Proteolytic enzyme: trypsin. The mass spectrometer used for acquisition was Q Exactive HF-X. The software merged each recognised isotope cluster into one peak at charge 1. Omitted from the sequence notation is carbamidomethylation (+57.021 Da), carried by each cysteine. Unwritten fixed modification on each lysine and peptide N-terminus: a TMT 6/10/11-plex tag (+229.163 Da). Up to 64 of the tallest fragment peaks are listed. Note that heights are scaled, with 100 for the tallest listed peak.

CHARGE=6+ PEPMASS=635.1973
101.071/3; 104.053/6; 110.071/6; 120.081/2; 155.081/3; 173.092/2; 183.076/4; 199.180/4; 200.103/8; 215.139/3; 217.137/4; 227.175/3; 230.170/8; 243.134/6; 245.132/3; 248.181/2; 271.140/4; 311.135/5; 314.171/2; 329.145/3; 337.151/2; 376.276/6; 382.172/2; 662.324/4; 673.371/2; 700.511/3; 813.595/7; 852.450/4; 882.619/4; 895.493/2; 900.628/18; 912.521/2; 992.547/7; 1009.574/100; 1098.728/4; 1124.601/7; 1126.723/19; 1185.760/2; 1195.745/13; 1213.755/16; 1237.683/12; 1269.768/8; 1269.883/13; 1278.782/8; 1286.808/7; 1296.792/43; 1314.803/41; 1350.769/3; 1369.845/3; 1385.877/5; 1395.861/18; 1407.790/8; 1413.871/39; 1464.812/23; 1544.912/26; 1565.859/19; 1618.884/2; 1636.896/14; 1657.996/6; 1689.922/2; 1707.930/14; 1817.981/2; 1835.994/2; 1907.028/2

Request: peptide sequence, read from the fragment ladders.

Neutral precursor mass: 3805.140 Da, from m/z 635.1973 at charge 6+.

y ladder, starting at 19.018 for water plus a proton, read from the C-terminus:
y1 376.276: +357.258 = K(+229.16)
y ion 912.521: +536.245 = a stretch that the mass alone does not identify
y ion 1009.574: +97.053 = P
y ion 1124.601: +115.027 = D
y ion 1237.683: +113.082 = L/I
y ion 1350.769: +113.086 = L/I
y ion 1407.790: +57.021 = G
y ion 1464.812: +57.022 = G
y ion 1565.859: +101.047 = T
y ion 1636.896: +71.037 = A
y ion 1707.930: +71.034 = A
y ion 1835.994: +128.064 = Q
y ion 1907.028: +71.034 = A
Step from the final y ion to the whole peptide (MH+): 1899.12 = a stretch that the mass alone does not identify

The b ions, taken from the N-terminus, build up from a proton (1.007):
b2 700.511: +699.504 = a gap that fits K(+229.16) + L/I, after taking off the terminal +229.16 (order open)
b3 813.595: +113.084 = L/I
b4 900.628: +87.033 = S
b6 1126.723: +226.095 = a gap that fits E + P (order open)
b7 1213.755: +87.032 = S
b8 1314.803: +101.048 = T
b9 1413.871: +99.068 = V
b10 1544.912: +131.041 = M
b11 1657.996: +113.084 = L/I

Given the precursor mass, the b ion at 1657.996 and the y ion at 1907.028 break bonds that are 242.13 apart: a gap that fits E + L/I (order open)

What the steps support is <699.504>LS<226.095>STVML<242.13>AQAATGGLLDP<536.245>K; they leave the rest open. L is written for L/I.

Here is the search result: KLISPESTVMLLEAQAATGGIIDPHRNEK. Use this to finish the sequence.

699.504 Da is [TMT6plex]-K[TMT6plex]L, whose residues add up to 699.505.
226.095 Da is PE, whose residues add up to 226.095.
242.13 Da is LE, whose residues add up to 242.127.
536.245 Da is HRNE, whose residues add up to 536.246.
Calculated mass 3805.138 Da; observed 3805.140 Da.

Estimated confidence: 99%
Fragment ions:
101.07: immonium Q
104.05: immonium M
110.07: immonium H
155.08: internal AT-H2O
173.09: internal AT
199.18: internal LI-CO
200.10: internal AQ
215.14: internal LE-CO
217.14: internal ML-CO
227.18: internal LI
230.17: whole tag
243.13: internal LE
245.13: internal ML
271.14: internal AQA
311.14: internal EAQ-H2O
314.17: internal LEA
329.15: internal EAQ
376.28: y1
700.51: b2
813.60: b3
882.62: b4-H2O
895.49: y5-NH3
900.63: b4
912.52: y5
992.55: y6-NH3
1009.57: y6
1098.73: a6
1124.60: y7
1126.72: b6
1185.76: a7
1195.75: b7-H2O
1213.76: b7
1237.68: y8
1286.81: a8
1296.79: b8-H2O
1314.80: b8
1350.77: y9
1385.88: a9
1395.86: b9-H2O
1407.79: y10
1413.87: b9
1464.81: y11
1544.91: b10
1565.86: y12
1618.88: y13-H2O
1636.90: y13
1658.00: b11
1689.92: y14-H2O
1707.93: y14
1817.98: y15-H2O
1835.99: y15
1907.03: y16